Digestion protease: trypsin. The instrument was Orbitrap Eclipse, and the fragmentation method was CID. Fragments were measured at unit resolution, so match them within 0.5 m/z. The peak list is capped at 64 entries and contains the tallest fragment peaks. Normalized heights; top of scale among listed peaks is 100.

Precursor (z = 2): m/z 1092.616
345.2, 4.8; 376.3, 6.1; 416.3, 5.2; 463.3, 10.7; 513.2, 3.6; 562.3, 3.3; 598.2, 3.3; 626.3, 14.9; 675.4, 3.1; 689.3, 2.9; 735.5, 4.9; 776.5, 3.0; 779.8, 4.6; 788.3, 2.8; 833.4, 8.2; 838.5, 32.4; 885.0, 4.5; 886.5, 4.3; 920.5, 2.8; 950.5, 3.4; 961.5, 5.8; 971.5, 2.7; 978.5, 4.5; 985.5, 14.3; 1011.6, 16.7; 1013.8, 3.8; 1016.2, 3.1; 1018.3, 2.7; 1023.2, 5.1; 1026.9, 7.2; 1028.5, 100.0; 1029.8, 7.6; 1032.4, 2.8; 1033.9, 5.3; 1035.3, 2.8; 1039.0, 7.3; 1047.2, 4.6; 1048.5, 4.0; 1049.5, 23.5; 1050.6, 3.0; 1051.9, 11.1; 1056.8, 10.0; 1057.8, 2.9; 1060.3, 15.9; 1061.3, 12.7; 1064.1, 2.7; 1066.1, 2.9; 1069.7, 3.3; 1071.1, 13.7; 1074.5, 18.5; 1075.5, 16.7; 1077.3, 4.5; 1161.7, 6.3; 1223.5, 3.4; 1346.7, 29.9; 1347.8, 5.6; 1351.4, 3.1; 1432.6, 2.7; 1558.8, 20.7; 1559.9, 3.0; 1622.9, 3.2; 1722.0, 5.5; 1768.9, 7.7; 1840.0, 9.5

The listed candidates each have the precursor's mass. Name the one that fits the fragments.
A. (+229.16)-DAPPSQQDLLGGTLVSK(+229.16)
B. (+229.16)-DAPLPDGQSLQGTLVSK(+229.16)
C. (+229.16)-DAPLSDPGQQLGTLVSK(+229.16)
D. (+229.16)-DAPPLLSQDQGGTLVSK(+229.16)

(+229.16)-DAPLPDGQSLQGTLVSK(+229.16), choice B. b and y ions that find a matching peak: 17 for A, 26 for B, 20 for C and 19 for D.

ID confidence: very high
Annotated peaks: b1 at 345.2; y1 at 376.3; b2 at 416.3; y2 at 463.3; b3 at 513.2; y3 at 562.3; a4 at 598.2; b4 at 626.3; y4 at 675.4; y5 at 776.5; y13++ at 779.8; y6 at 833.4; b6 at 838.5; y15++ at 885.0; y16++ at 920.5; y7 at 961.5; y8 at 1074.5; y9 at 1161.7; b10 at 1223.5; y11 at 1346.7; y11 M+1 at 1347.8; y13 at 1558.8; y13 M+1 at 1559.9; b14 at 1622.9; b15 at 1722.0; y15 at 1768.9; y16 at 1840.0